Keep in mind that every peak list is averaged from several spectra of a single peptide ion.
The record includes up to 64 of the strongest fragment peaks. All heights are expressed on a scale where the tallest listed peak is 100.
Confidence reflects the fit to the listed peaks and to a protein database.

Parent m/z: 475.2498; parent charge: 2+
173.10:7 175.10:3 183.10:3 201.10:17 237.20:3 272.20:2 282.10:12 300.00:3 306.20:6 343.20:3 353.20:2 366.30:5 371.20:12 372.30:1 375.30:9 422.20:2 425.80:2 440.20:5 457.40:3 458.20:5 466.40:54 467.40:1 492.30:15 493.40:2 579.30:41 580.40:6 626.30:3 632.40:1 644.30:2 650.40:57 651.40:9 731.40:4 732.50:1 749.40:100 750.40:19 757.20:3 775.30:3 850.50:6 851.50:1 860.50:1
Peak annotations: 749.40 (y(6)+); 650.40 (y(5)+); 466.40 (precursor-H2O++); 579.30 (y(4)+); 750.40 (y(6)+ M+1); 201.10 (b(2)+); 492.30 (y(3)+); 371.20 (b(4)+); 282.10 (b(3)-H2O+); 651.40 (y(5)+ M+1); 375.30 (y(6)++); 173.10 (a(2)+); 850.50 (y(7)+); 306.20 (y(2)+); 580.40 (y(4)+ M+1); 458.20 (b(5)+); 440.20 (b(5)-H2O+); 731.40 (y(6)-H2O+); 343.20 (a(4)+); 175.10 (y(1)+); 775.30 (b(7)+); 183.10 (b(2)-H2O+); 626.30 (b(6)-H2O+); 644.30 (b(6)+); 353.20 (b(4)-H2O+); 425.80 (y(7)++); 493.40 (y(3)+ M+1); 272.20 (a(3)+); 851.50 (y(7)+ M+1); 372.30 (b(4)+ M+1); 732.50 (y(6)-H2O+ M+1)
Candidate: VTVASWMR
Assignment confidence: 0.99
Not ruled out: nothing close
Modified residues: none
Molecular formula: C42H68N12O11S
Theoretical neutral mass: 948.4851 Da
Protein: Vitellogenin-1 (VTG1, P87498)
Protein positions: 1767-1774

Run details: Sample source (organism): Gallus gallus. MS/MS fragmentation: CID. MS2 resolution: low (0.5 m/z tolerance).